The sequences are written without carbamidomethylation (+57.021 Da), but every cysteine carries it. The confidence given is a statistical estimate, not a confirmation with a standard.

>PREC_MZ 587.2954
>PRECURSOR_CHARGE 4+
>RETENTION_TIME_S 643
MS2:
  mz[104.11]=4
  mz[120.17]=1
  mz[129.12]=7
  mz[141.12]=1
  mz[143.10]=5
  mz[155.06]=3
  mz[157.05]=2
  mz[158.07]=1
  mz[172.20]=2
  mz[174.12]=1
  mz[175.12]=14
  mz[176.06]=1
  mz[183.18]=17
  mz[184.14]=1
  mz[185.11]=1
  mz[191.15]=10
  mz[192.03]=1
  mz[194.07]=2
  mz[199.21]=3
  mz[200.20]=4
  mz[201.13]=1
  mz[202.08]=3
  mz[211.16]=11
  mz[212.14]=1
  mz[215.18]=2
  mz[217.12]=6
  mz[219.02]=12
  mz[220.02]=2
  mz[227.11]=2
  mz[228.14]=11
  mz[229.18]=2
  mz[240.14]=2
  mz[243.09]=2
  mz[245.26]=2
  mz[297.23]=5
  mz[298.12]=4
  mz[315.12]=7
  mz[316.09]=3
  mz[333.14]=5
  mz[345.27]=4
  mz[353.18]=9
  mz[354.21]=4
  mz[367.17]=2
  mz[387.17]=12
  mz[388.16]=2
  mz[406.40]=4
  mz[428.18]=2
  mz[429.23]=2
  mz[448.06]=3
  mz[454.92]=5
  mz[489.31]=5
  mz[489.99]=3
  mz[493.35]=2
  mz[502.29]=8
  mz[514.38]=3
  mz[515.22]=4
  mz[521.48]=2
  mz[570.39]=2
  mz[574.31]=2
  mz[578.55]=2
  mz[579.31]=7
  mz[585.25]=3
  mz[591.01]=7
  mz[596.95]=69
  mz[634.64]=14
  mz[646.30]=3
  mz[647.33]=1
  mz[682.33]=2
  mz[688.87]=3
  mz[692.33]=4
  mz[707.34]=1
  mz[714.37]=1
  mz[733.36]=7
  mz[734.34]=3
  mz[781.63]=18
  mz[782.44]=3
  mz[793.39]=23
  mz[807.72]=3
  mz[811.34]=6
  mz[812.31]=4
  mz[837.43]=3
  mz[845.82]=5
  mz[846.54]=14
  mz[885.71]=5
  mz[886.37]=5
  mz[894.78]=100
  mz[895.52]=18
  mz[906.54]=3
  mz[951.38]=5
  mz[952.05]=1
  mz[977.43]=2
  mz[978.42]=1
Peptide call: LNSMLPEGERLEPFSMKPDR
Chance of being right: 99%
Modifications: none
Molecular formula: C101H164N28O32S2
Monoisotopic mass: 2345.1508 Da
Error: +0.7 ppm
Intensity explained: 49%
Bonds covered: 10 of 19
Residues the ladder does not order: L1-N2, P6-E7, G8-F14, P18-D19
Annotated peaks: imm(M) at 104.11 | y1-H2O at 157.05 | y1 at 175.12 | a2 at 200.20 | b2-NH3 at 211.16 | b2 at 228.14 | b3 at 315.12 | y3 at 387.17 | y3 isotope at 388.16 | y4 at 515.22 | y15+++ at 596.95 | y16+++ at 634.64 | y5 at 646.30 | y5 isotope at 647.33 | y6 at 733.36 | y6 isotope at 734.34 | y13++ at 781.63 | y15++ at 894.78

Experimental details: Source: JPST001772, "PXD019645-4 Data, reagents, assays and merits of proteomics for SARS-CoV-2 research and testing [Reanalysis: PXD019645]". The enzyme used for digestion was trypsin. The peptides were measured on Orbitrap Fusion Lumos. The fragment scans are low resolution (about ±0.5 m/z).